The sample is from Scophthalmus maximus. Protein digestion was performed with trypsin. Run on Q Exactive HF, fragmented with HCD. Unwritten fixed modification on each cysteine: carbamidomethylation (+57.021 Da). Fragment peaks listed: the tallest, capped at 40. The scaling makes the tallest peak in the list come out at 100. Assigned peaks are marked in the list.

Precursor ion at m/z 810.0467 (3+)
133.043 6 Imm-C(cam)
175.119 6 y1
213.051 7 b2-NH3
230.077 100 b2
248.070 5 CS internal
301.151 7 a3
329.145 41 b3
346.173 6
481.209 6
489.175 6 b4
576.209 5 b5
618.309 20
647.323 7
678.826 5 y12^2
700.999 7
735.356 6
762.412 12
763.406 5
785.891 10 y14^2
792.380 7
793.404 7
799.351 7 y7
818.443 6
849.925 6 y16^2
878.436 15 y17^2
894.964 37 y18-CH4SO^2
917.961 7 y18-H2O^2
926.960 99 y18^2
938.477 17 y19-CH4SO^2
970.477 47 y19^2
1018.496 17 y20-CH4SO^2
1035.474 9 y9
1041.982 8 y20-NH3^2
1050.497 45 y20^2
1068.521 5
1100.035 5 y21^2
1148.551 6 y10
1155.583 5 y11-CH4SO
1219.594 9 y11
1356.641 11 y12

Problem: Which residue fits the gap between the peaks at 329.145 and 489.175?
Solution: They sit 160.030 apart, and that matches cysteine (C) with carbamidomethylation (residue mass 160.031).

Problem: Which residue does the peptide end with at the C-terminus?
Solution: R, that is, arginine.

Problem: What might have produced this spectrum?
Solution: DNVCSPGGATIHALHVM[+15.9949]ESGGFR
Probability: 0.99

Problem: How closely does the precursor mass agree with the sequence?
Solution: m/z calculated: 810.0426. Resulting error: +5.1 ppm.

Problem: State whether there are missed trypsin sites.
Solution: Missed cleavages: none.

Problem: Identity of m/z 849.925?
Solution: The peak at m/z 849.925 is the ion y16^2, which here means the last 16 residues (GATIHALHVMESGGFR), charge 2+.

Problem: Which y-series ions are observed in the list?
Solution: y1, y7, y9, y10, y11, y12, y14, y16, y17, y18, y19, y20 and y21.